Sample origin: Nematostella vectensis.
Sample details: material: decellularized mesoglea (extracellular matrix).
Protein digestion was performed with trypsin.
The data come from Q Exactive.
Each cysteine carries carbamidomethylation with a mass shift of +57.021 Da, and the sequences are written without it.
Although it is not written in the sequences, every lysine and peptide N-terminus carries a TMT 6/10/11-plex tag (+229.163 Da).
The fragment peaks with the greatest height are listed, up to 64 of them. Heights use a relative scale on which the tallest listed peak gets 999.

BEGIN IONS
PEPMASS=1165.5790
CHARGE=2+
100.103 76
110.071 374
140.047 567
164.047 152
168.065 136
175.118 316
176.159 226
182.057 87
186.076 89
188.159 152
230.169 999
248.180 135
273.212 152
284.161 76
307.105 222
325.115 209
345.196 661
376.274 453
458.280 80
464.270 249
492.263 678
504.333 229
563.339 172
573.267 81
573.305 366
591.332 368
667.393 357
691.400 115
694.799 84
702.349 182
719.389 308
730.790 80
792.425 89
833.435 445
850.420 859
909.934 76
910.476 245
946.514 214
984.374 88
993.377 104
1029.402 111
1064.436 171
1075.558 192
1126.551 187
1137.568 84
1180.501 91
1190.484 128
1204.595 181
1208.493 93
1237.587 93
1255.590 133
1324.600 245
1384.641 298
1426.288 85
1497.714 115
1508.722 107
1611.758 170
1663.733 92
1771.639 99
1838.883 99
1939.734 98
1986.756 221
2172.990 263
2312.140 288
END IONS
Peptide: N(+0.98)FVQNIEESENEYQK
Certainty: confident
Modifications: deamidation on N1
Molecular formula: C96[13C]8H158N22[15N]2O36
Monoisotopic mass: 2329.1480 Da
Share of listed intensity explained: 48%
Cleavages seen: 12 of 14
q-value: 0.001
Measured neutral mass: 2329.143 Da
Order not shown by the fragments: S9-E10, N11-E12
Matched peaks:
whole tag	230.169
b1	345.196
y1	376.274
a2	464.270
b2	492.263
y2	504.333
a3	563.339
b3	591.332
y3	667.393
b4	719.389
b5	833.435
y5	910.476
b6	946.514
b7	1075.558
y7	1126.551
b8	1204.595
y8-H2O	1237.587
y8	1255.590
y9	1384.641
y10	1497.714
y11	1611.758
y13	1838.883